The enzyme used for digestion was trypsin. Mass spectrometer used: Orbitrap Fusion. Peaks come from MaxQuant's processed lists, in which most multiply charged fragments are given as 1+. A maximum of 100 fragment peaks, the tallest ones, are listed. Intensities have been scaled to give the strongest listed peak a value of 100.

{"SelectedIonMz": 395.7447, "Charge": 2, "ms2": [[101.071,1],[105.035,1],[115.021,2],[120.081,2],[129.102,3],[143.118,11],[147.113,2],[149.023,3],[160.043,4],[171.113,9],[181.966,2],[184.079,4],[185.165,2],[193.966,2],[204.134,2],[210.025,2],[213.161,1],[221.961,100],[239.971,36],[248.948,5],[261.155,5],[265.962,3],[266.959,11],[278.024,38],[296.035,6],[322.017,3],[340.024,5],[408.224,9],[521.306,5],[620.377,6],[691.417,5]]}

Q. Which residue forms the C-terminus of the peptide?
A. Lysine, written K.

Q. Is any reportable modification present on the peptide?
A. The answer is no.

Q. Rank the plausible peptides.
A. VAVLFGGK, 99%

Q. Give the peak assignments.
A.
147.11: y(1) +K
204.13: y(2) +G
261.16: y(3) +G
408.22: y(4) +F
521.31: y(5) +L
620.38: y(6) +V
691.42: y(7) +A
171.11: b(2) +VA
129.10: y(1)-H2O
143.12: a(2)
120.08: Imm-F